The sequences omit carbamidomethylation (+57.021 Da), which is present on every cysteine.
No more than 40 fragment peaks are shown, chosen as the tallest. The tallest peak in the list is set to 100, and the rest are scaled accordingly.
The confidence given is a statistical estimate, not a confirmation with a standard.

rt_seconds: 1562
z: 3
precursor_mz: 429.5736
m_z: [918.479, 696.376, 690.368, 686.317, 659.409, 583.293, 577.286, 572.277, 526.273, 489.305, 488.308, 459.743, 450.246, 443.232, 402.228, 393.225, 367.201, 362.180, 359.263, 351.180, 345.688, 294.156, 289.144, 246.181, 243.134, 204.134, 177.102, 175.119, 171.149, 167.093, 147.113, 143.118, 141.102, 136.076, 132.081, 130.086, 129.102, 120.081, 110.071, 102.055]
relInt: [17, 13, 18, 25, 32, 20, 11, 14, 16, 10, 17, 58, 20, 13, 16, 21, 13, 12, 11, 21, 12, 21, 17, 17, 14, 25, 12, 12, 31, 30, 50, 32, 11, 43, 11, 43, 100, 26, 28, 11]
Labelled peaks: y1+ +K (147.11); y2+ +V (246.18); y3+ +L (359.26); y4+ +E (488.31); b4+ (443.23); b5+ +E (572.28); b6+ +N (686.32); y1-H2O+ (129.10); y1-NH3+ (130.09); Imm-E (102.06)
Plausible peptides:
#1 TGRQENIELVK - 99%
Modifications: none | Formula: C54H95N17O19 | Error: -0.0 ppm | Matched intensity: 33% | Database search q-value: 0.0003 | Source protein: Desmocollin 2 (DSC2, F6UVP2) | Location: 776-786 | Organism: Equus caballus | Order not shown by the fragments: T1-Q4

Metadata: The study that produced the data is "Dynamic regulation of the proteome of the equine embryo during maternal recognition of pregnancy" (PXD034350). Species: Equus caballus. Recorded for this sample: material: embryo (conceptus). The protease used was trypsin. The instrument in this experiment was Q Exactive HF; ions were fragmented by HCD.